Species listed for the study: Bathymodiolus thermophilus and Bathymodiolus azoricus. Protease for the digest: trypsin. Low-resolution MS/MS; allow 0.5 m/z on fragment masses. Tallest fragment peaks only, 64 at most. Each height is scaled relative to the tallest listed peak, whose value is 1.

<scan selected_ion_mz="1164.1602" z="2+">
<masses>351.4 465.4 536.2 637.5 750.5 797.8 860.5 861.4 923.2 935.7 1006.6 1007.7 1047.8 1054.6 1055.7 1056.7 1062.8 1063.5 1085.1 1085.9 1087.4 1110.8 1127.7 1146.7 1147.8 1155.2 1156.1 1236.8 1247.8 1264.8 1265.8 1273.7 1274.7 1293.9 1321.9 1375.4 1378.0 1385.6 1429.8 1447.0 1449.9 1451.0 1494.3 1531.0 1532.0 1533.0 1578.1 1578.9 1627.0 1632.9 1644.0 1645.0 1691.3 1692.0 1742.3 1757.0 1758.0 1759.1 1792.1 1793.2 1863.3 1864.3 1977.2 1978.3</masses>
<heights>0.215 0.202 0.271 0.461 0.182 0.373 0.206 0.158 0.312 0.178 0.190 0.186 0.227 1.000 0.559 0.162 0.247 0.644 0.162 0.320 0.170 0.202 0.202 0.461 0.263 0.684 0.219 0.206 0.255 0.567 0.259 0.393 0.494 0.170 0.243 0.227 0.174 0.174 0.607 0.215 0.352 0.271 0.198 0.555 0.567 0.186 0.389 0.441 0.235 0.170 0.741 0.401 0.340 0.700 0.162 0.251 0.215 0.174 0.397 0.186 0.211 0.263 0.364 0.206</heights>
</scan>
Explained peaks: 351.4: y3, 465.4: y4, 536.2: y5, 750.5: y7, 1006.6: y10, 1063.5: y11, 1273.7: y13, 1429.8: y14, 1531.0: y15, 1644.0: y16, 1757.0: y17, 935.7: y18^2+, 1085.1: y21^2+, 797.8: b8, 1054.6: b10, 1264.8: b12, 1321.9: b13, 1449.9: b15, 1578.1: b16, 1691.3: b17, 1792.1: b18, 1863.3: b19, 1977.2: b20, 1062.8: b21^2+, 860.5: y8-18, 1627.0: y16-17, 1047.8: y20-18^2+, 1247.8: b12-17, 1236.8: a12, 1293.9: a13, 637.5: y6 or y13^2+, 1155.2: p-18^2+, 1055.7: b10 isotope, 1265.8: b12 isotope, 1451.0: b15 isotope, 1532.0: y15 isotope, 1645.0: y16 isotope, 1758.0: y17 isotope, 1793.2: b18 isotope, 1864.3: b19 isotope, 1978.3: b20 isotope
Interpretation: ASGIELIITRPLGGAQLTANFGK
Probability correct: 99%
Molecular formula: C104H175N29O31 | Monoisotopic mass: 2326.3009 Da | Backbone bonds with an ion: 16 of 22 | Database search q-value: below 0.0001